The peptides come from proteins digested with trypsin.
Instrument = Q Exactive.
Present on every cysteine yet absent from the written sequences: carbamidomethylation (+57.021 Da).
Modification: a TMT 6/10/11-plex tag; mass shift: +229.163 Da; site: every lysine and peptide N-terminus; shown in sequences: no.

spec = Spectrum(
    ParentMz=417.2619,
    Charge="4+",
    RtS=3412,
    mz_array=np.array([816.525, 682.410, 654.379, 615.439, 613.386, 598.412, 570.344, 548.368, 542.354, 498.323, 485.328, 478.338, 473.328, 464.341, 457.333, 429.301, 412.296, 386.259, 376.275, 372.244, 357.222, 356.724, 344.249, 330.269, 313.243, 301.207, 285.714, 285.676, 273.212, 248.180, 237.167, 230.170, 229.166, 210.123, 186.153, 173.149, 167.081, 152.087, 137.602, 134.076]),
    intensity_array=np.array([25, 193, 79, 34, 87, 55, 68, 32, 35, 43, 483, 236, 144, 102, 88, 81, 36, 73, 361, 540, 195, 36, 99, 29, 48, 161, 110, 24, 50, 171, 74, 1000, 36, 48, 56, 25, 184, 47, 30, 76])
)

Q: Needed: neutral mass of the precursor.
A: Computed: 1665.018 Da. Method: (m/z − 1.00728) × 4.

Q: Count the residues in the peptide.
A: It contains 9 residues.

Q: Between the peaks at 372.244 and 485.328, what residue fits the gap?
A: The residue matching the gap of 113.084 is leucine or isoleucine (L/I), residue mass 113.084.

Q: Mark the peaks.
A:
- cleaved tag, 230.17
- y2^2, 237.17
- a1, 273.21
- b1, 301.21
- a2, 344.25
- b2, 372.24
- y1, 376.28
- int KA, 429.30
- a3, 457.33
- y2, 473.33
- b5^2, 478.34
- b3, 485.33
- y3-H3PO4, 542.35
- b7-H3PO4^2, 548.37
- b4, 598.41
- y4-H3PO4, 613.39

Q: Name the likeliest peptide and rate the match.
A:
1. AALLKAS[Phospho]PK | firm

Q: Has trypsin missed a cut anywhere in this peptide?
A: The count is 1, after K5.